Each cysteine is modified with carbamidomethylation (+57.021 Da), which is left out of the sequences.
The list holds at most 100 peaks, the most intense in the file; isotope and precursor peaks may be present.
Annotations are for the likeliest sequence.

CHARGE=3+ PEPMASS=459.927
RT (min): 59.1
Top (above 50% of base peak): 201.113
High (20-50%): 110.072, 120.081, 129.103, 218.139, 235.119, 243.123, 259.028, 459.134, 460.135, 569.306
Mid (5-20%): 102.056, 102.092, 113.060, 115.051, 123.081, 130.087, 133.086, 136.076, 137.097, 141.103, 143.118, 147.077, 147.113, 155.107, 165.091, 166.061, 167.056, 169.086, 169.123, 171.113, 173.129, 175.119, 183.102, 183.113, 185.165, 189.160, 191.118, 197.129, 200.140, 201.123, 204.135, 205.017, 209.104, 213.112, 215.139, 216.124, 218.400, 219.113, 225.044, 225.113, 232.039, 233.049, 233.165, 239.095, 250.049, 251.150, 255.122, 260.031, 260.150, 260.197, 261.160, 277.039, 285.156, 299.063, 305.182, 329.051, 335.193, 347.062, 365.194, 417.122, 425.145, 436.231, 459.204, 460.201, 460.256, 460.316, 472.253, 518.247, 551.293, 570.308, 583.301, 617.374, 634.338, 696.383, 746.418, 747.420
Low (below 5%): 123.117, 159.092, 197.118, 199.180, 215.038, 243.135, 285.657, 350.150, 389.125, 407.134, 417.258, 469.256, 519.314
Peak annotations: y1 +K (147.113), y3 +TS (335.193), y4 +H (472.253), y5 +P (569.306), y5^2 (285.156), b3 +NLH (365.194), b3^2 (183.102), b4 +A (436.231), b5 +F (583.301), b6 +L (696.383), y1-18 (129.103), y1-17 (130.087), y5-18 (551.293), a2 (200.140), internal LHAF (469.256), imm H (110.072), imm F (120.081), y5^2 isotope (285.657), y5 isotope (570.308)
Suggested sequence: NLHAFLIPHTSK, very high, 99%
Modifications: none
Elemental formula: C64H100N18O16
Monoisotopic mass: 1376.7565 Da
Share of listed intensity explained: 26%
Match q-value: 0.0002
Observed mass: 1376.759 Da

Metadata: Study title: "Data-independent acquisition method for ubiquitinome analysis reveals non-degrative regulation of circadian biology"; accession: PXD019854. Species of origin: Homo sapiens. Conditions of this sample: strain: U2OS; material: cells; treatment: MG132 (proteasome inhibitor); dose: 10 µM; time: 4 h; medium: DMEM with 10% fetal bovine serum; extract: diGly (K-ε-GG) antibody enrichment; fraction: pool P1. Enzyme: trypsin. Mass spectrometer: Q Exactive. Fragmentation method: HCD.